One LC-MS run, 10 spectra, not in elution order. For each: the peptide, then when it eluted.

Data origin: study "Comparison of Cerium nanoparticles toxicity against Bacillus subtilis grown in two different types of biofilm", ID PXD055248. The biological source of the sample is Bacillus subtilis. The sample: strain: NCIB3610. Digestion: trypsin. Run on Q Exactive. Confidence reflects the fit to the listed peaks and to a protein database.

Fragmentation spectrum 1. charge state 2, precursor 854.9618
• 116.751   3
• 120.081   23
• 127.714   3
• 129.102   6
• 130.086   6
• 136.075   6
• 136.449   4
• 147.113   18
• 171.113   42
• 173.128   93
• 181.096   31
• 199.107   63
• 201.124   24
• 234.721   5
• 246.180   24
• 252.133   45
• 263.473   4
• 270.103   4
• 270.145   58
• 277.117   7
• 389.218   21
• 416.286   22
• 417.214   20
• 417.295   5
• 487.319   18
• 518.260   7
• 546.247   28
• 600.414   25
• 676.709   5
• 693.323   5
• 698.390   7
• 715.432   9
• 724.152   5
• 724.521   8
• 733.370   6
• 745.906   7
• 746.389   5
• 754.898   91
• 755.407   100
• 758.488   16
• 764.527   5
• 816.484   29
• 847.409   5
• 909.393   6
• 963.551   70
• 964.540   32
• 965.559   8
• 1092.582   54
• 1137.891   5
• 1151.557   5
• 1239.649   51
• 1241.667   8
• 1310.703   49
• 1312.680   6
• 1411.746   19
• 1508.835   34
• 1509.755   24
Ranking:
- TVPTAFEFTDIAGIVK (confidence 99%)
Assignments:
173.128  a2
754.898  y14²⁺
963.551  y9
199.107  internal-PT
270.145  internal-PTA
1092.582  y10
1239.649  y11
1310.703  y12
252.133  internal-PTA-H2O
171.113  internal-GI
181.096  internal-PT-H2O
816.484  y8
600.414  y6
201.124  b2
246.180  y2
120.081  imm(F)
416.286  y4
417.214  internal-PTAF
1411.746  y13
487.319  y5
147.113  y1
715.432  y7
277.117  internal-FE
745.906  y14-H2O²⁺
130.086  y1-NH3
129.102  y1-H2O
746.389  y14-NH3²⁺
693.323  internal-PTAFEF
tR = 62.8 min

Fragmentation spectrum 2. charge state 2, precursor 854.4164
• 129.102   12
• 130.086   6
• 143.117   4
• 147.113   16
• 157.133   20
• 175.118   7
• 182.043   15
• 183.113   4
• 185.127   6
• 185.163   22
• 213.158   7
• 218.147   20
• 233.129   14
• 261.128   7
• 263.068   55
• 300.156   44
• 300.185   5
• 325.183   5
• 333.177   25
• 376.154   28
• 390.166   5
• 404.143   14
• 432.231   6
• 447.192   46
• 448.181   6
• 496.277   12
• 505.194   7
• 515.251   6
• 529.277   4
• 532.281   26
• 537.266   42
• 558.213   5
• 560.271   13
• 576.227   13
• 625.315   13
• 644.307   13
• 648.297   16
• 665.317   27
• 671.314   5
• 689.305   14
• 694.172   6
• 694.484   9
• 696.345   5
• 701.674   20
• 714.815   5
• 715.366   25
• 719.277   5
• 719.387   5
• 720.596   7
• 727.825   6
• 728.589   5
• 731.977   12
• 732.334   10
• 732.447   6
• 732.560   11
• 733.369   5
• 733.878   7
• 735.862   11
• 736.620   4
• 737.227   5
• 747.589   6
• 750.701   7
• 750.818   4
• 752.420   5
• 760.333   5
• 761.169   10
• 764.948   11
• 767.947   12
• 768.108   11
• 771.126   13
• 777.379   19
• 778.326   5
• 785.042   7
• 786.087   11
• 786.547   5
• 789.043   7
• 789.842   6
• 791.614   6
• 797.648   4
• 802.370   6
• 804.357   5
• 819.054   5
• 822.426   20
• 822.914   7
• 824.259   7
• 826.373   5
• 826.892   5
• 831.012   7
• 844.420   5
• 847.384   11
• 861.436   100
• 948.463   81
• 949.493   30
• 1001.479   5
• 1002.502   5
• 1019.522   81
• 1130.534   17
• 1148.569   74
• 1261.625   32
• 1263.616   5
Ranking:
- ALDM[Oxidation]LEASPVQGFDAK (confidence 99%)
Assignments:
861.436  y8
1019.522  y10
948.463  y9
1148.569  y11
263.068  internal-DM[Oxidation]
447.192  b4
300.156  b3
537.266  y5
1261.625  y12
376.154  internal-LDM[Oxidation]
665.317  y6
532.281  a5
333.177  y3
157.133  a2
218.147  y2
1130.534  y11-H2O
147.113  y1
648.297  y6-NH3
689.305  b6
233.129  internal-M[Oxidation]L-CO
560.271  b5
625.315  b6-CH4SO
129.102  y1-H2O
496.277  b5-CH4SO
847.384  b8
261.128  internal-M[Oxidation]L
505.194  internal-DM[Oxidation]LE
185.127  b2
130.086  y1-NH3
448.181  internal-QGFD
390.166  internal-M[Oxidation]LE
1002.502  y10-NH3
671.314  b6-H2O
325.183  internal-PVQ
844.420  y8-NH3
529.277  internal-PVQGF
tR = 38.7 min

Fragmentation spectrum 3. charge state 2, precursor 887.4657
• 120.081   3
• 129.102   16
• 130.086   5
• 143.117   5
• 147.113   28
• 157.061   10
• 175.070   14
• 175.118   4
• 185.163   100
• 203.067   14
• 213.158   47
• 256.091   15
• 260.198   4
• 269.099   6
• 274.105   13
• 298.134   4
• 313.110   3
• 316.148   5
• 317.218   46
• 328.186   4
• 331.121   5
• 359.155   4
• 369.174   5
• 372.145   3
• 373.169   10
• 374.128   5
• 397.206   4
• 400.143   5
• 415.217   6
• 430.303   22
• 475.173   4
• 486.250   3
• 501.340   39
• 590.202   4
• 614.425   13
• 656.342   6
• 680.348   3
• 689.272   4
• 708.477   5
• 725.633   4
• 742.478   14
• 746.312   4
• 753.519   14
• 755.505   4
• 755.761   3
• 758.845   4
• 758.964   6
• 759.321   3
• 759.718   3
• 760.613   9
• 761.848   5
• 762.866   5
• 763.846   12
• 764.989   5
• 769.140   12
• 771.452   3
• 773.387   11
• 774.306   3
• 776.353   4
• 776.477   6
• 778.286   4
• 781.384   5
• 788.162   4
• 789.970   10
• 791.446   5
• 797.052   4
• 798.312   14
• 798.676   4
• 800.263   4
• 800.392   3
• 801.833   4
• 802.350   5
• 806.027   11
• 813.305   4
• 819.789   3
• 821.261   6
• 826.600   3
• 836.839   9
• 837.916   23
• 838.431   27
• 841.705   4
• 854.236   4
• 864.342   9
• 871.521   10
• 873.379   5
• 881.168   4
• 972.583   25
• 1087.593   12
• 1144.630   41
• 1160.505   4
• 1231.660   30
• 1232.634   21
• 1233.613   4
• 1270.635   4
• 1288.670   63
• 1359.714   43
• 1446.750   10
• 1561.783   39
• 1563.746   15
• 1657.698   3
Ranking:
- VLDSAGSGDTEQIALGIK (confidence 99%)
Assignments:
185.163  a2
1288.670  y13
213.158  b2
317.218  y3
1359.714  y14
1144.630  y11
1561.783  y16
501.340  y5
1231.660  y12
147.113  y1
972.583  y9
837.916  y17²⁺
430.303  y4
129.102  y1-H2O
256.091  internal-DSA-H2O
203.067  internal-DS
742.478  y7
175.070  internal-DS-CO
274.105  internal-DSA
614.425  y6
1087.593  y10
1446.750  y15
871.521  y8
415.217  b4
130.086  y1-NH3
316.148  internal-LDS
802.350  b9
781.384  y16²⁺
328.186  b3
1160.505  b12
260.198  y2
397.206  b4-H2O
359.155  internal-TEQ
486.250  b5
680.348  y14²⁺
tR = 37.2 min

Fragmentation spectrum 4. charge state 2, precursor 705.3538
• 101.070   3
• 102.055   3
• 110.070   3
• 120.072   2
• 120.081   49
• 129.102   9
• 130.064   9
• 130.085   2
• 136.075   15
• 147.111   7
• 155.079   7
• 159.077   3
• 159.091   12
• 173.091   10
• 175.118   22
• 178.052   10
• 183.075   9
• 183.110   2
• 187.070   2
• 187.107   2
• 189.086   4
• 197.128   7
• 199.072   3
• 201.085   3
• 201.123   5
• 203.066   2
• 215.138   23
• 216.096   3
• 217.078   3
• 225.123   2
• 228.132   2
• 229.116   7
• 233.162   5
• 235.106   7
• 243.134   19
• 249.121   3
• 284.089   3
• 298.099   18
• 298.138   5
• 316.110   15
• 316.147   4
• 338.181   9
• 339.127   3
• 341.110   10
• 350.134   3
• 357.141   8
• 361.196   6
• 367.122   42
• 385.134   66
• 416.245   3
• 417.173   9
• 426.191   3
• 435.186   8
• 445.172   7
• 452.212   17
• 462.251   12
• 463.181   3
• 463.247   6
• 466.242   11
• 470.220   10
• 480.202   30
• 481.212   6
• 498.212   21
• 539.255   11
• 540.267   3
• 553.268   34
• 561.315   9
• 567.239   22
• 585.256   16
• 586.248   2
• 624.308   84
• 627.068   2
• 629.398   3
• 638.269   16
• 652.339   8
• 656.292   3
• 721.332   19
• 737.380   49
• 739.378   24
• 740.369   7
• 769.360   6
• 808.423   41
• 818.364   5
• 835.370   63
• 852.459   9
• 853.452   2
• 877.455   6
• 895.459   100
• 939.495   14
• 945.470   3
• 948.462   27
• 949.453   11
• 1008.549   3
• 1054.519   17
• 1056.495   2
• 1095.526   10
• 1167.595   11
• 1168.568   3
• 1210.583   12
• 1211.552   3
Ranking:
- QGDTLSAIASQYR (confidence 99%)
Assignments:
895.459  y8
624.308  y5
385.134  b4-NH3
737.380  y6
808.423  y7
553.268  y4
175.118  y1
498.212  b5-NH3
1054.519  b11-H2O
585.256  b6-NH3
136.075  imm(Y)
466.242  y3
338.181  y2
877.455  y8-H2O
769.360  b8-NH3
1008.549  y9
284.089  b3-NH3
656.292  b7-NH3
101.070  a1
Likely co-fragmented peptide: EADFINC[Carbamidomethyl]VTWR (2+), giving b2 201.085, b3 316.110, y2 361.196, b4 463.181, y4 561.315, y7 948.462
tR = 43.5 min

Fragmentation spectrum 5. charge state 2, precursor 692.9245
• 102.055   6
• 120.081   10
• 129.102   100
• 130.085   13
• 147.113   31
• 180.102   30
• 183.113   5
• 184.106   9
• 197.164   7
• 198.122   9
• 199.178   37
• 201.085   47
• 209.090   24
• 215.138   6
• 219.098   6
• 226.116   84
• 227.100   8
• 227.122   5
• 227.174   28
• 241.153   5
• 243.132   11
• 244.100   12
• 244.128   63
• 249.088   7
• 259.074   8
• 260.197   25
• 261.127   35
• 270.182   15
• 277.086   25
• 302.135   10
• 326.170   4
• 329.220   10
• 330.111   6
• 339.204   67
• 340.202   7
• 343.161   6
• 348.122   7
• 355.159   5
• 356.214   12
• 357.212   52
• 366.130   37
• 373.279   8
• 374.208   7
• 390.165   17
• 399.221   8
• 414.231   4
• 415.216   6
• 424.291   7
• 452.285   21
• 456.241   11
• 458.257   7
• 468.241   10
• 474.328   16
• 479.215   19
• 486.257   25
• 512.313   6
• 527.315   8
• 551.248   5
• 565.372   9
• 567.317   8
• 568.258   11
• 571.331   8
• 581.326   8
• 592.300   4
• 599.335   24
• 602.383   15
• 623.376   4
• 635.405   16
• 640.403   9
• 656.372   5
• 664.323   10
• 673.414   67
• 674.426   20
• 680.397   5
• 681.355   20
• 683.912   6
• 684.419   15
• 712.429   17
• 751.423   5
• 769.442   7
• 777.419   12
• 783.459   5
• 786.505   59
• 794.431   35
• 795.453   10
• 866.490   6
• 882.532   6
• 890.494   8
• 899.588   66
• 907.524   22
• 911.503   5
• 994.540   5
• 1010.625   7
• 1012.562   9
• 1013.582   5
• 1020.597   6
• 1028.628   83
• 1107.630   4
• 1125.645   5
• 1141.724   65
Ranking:
- DKLELIAQTLLK (confidence 99%)
Assignments:
129.102  y1-H2O
226.116  b2-H2O
1028.628  y9
339.204  b3-H2O
673.414  y6
899.588  y8
1141.724  y10
244.128  b2
786.505  y7
357.212  b3
199.178  internal-LI-CO
147.113  y1
227.174  internal-LI
486.257  b4
260.197  y2
599.335  b5
712.429  b6
635.405  y11²⁺
474.328  y4
602.383  y5
684.419  prec-NH3²⁺
130.085  y1-NH3
356.214  internal-LEL
243.132  internal-LE
329.220  a3
468.241  b4-H2O
1012.562  b9
373.279  y3
227.100  b2-NH3
581.326  b5-H2O
1010.625  y9-H2O
458.257  a4
683.912  prec-H2O²⁺
215.138  internal-TL
102.055  imm(E)
783.459  b7
911.503  b8
994.540  b9-H2O
1125.645  b10
414.231  internal-IAQT
1107.630  b10-H2O
tR = 54.1 min

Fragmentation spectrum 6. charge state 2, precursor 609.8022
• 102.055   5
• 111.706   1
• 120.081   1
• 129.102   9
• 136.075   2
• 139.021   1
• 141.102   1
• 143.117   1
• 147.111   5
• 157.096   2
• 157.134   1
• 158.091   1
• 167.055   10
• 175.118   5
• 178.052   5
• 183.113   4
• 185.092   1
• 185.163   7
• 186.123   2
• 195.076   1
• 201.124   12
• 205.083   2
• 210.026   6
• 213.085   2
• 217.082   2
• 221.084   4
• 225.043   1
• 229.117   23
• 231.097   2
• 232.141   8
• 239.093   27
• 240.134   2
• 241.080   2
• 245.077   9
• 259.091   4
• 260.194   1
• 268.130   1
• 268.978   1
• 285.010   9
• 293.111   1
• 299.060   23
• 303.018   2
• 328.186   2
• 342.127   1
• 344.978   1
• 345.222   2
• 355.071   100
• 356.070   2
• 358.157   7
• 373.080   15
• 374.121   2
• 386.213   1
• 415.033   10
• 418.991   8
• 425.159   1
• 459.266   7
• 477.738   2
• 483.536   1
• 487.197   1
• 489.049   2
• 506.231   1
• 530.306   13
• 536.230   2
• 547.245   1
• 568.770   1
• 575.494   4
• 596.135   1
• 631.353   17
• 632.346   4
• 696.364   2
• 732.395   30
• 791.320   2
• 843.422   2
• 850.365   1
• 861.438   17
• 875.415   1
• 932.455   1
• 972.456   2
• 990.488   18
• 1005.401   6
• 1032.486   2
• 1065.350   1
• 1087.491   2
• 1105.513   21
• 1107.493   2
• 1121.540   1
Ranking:
- IDEETTANIGR (confidence 99%)
Assignments:
732.395  y7
229.117  b2
1105.513  y10
990.488  y9
631.353  y6
861.438  y8
530.306  y5
201.124  a2
232.141  y2
358.157  b3
459.266  y4
175.118  y1
102.055  imm(E)
374.121  internal-DEE
345.222  y3
843.422  y8-H2O
1087.491  y10-H2O
972.456  y9-H2O
487.197  b4
158.091  y1-NH3
tR = 15.8 min

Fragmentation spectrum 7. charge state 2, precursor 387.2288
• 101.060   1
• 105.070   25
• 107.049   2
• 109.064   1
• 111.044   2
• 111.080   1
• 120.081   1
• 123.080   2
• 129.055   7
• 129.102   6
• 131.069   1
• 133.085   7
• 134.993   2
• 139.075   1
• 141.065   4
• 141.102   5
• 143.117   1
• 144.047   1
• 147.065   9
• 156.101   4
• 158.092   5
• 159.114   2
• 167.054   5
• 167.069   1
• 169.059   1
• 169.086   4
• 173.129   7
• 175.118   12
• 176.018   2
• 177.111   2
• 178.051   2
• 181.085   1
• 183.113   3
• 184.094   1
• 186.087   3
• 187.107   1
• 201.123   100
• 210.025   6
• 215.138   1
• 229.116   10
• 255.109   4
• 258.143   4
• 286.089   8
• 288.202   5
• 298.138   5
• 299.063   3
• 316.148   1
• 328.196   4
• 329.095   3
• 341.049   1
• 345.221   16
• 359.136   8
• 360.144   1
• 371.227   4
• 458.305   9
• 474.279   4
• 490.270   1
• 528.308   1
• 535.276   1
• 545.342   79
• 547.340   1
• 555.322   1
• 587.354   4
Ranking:
- DISIGLR (confidence 95%)
Assignments:
201.123  a2
545.342  y5
345.221  y3
175.118  y1
229.116  b2
458.305  y4
288.202  y2
298.138  b3-H2O
158.092  y1-NH3
258.143  internal-SIG
371.227  internal-ISIG
328.196  y3-NH3
528.308  y5-NH3
316.148  b3
tR = 30.4 min

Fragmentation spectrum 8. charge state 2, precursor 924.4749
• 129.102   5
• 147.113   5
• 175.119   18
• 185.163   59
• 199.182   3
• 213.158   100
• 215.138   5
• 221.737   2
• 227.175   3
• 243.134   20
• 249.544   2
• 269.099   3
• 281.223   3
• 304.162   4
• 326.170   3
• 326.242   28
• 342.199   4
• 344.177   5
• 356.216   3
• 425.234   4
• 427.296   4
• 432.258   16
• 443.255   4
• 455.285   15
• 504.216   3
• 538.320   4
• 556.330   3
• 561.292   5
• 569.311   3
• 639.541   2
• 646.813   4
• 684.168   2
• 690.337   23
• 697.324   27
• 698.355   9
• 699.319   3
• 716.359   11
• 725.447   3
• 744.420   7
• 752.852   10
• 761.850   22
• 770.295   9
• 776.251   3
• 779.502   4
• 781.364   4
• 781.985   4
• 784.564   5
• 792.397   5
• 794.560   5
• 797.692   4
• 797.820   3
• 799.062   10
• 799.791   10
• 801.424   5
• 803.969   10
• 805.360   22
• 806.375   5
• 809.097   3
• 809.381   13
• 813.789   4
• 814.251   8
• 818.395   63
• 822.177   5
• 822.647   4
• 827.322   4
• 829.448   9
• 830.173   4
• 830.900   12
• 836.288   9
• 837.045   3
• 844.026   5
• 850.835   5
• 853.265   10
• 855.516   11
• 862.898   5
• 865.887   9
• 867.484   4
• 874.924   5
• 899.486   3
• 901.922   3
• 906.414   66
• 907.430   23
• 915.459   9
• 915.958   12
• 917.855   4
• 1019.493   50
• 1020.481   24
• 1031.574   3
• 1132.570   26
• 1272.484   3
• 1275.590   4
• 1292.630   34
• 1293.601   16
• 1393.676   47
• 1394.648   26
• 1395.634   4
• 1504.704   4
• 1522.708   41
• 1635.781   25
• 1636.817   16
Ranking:
- VIIETC[Carbamidomethyl]LLTDEEKER (confidence 99%)
Assignments:
213.158  b2
906.414  y7
818.395  y13²⁺
185.163  a2
1019.493  y8
1393.676  y11
1522.708  y12
1292.630  y10
326.242  b3
697.324  y11²⁺
1132.570  y9
1635.781  y13
690.337  y5
761.850  y12²⁺
805.360  y6
243.134  internal-IE
175.119  y1
432.258  y3
455.285  b4
809.381  y13-H2O²⁺
915.958  prec-NH3²⁺
716.359  b6
752.852  y12-H2O²⁺
915.459  prec-H2O²⁺
829.448  b7
698.355  b6-H2O
874.924  y14²⁺
215.138  internal-LT
561.292  y4
344.177  internal-IET
646.813  y10²⁺
304.162  y2
538.320  b5-H2O
1275.590  y10-NH3
1504.704  y12-H2O
356.216  internal-IIE
556.330  b5
326.170  internal-IET-H2O
199.182  internal-II-CO
227.175  internal-II
tR = 37.2 min

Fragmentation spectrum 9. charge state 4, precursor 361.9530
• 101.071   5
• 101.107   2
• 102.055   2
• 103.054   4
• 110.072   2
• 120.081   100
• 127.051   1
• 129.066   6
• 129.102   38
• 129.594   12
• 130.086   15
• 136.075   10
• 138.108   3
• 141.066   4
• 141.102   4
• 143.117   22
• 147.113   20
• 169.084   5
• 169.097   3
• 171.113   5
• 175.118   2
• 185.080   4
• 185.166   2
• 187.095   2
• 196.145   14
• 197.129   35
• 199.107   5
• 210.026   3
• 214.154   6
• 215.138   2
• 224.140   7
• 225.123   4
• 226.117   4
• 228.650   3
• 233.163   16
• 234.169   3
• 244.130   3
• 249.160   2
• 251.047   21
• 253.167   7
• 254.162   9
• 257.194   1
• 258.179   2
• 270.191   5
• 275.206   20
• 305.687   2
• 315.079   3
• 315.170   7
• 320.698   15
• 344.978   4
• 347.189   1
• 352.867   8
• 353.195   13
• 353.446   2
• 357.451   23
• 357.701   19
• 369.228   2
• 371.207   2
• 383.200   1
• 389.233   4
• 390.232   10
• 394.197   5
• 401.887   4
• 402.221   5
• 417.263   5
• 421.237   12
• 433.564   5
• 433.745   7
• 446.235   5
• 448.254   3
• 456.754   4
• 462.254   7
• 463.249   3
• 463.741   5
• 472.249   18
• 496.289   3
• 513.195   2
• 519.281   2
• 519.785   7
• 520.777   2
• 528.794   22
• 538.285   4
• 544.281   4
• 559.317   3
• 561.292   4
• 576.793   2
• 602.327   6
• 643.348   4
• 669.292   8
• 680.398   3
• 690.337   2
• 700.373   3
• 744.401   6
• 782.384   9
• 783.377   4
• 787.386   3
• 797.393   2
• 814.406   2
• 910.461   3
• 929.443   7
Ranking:
- QLFIRPEGNDKK (confidence 99%)
Assignments:
120.081  imm(F)
129.102  y1-H2O
357.451  prec-H2O⁴⁺
528.794  y9²⁺
147.113  y1
275.206  y2
357.701  prec-NH3⁴⁺
472.249  y8²⁺
130.086  y1-NH3
320.698  b5-H2O²⁺
129.594  y2-NH3²⁺
390.232  y3
254.162  internal-RP
352.867  y9³⁺
433.745  b7-H2O²⁺
224.140  b2-H2O
315.170  y8³⁺
462.254  b8-H2O²⁺
519.785  y9-H2O²⁺
602.327  y10²⁺
214.154  a2
402.221  y10³⁺+i
433.564  b11³⁺
394.197  y7²⁺
463.741  y8-NH3²⁺
270.191  internal-IR
101.071  a1
544.281  y5-NH3
561.292  y5
401.887  y10³⁺
225.123  b2-NH3
244.130  y4-NH3²⁺
138.108  y2²⁺
787.386  y7
463.249  y8-H2O²⁺
496.289  internal-IRPE
101.107  imm(K)
102.055  imm(E)
576.793  b10-H2O²⁺
519.281  b9-H2O²⁺
371.207  b3-H2O
258.179  y2-NH3
513.195  internal-PEGND
690.337  y6
369.228  b6-H2O²⁺
257.194  y2-H2O
383.200  internal-RPE
tR = 16.8 min

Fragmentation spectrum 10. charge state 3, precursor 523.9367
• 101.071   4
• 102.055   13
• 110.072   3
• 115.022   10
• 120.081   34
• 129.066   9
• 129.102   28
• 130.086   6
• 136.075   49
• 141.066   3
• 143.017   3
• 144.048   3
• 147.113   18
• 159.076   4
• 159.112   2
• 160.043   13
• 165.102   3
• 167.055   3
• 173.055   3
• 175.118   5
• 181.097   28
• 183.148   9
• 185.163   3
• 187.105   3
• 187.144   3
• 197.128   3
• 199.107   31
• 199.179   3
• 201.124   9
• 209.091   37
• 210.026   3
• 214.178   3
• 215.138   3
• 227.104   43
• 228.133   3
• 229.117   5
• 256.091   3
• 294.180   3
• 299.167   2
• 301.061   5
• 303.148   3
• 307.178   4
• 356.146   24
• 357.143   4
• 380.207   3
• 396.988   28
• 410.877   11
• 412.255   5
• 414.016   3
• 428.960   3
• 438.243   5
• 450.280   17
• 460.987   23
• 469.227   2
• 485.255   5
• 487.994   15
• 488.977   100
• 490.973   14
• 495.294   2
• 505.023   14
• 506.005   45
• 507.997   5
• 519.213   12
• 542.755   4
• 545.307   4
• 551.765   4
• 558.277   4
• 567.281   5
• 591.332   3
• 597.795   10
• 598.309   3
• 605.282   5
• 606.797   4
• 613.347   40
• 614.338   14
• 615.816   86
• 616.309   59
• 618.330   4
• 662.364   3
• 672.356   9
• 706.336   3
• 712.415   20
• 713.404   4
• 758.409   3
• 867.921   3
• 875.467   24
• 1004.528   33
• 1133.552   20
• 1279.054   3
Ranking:
- EPLPEEYVYFRK (confidence 99%)
Assignments:
615.816  y9²⁺
136.075  imm(Y)
227.104  b2
613.347  y4
209.091  b2-H2O
120.081  imm(F)
1004.528  y7
199.107  a2
129.102  y1-H2O
875.467  y6
356.146  internal-PEE
1133.552  y8
712.415  y5
147.113  y1
450.280  y3
102.055  a1
519.213  internal-PEEY
410.877  y9³⁺
672.356  y10²⁺
130.086  y1-NH3
567.281  y8²⁺
438.243  y6²⁺
558.277  y8-H2O²⁺
307.178  y4²⁺
606.797  y9-H2O²⁺
469.227  internal-LPEE
tR = 36.0 min